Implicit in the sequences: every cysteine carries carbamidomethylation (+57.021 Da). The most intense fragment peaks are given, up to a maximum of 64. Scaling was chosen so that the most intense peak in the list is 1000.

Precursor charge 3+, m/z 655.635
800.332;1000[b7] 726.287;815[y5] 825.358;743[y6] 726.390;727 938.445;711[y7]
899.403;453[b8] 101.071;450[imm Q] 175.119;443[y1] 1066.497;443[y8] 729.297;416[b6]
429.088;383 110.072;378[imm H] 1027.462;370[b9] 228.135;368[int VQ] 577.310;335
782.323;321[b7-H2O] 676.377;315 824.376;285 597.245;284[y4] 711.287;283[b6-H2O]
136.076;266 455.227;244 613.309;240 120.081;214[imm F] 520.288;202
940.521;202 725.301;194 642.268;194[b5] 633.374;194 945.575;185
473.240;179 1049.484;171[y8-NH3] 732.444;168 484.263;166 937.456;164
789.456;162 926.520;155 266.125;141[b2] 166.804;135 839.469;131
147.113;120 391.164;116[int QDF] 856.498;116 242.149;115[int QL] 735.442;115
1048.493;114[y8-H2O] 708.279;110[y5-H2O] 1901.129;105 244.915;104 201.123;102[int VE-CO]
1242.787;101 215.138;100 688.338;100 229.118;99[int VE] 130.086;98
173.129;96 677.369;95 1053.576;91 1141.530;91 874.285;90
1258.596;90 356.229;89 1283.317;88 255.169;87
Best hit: HQDFNSAVQLVEN[Deamidated]FCR (secure)
Calculated monoisotopic mass: 1963.8847 Da
Matched intensity: 57%
Cleavages seen: 10 of 15
From protein: Prothrombin (F2, P00734)
Protein positions: 248-263
Observed mass: 1963.883 Da
Residues whose order the peaks leave open: H1-Q2, D3-N5, N13-C15

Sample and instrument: Sample species: Homo sapiens. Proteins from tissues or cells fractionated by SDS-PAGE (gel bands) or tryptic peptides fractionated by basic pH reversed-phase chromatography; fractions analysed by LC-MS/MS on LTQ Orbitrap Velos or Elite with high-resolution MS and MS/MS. The proteins underwent trypsin digestion. Note that fragmentation was by HCD.